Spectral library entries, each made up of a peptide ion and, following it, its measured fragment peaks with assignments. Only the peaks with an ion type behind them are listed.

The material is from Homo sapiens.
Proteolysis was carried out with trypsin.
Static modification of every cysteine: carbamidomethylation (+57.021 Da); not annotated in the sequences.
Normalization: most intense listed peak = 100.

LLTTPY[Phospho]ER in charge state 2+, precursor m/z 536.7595
- 199.18 | 5 a2
- 322.63 | 5 y4^2
- 414.67 | 5 y6-H2O^2
- 471.21 | 5 y7-H2O^2
- 471.71 | 6 y7-H2O^2 M+1
- 527.75 | 7 precursor-H2O^2
- 547.19 | 3 y3
- 627.21 | 6 y4-NH3
- 644.24 | 99 y4
- 745.29 | 33 y5
- 828.32 | 4 y6-H2O
- 846.34 | 100 y6
- 941.41 | 4 y7-H2O
- 959.43 | 3 y7
Posterior probability: 99%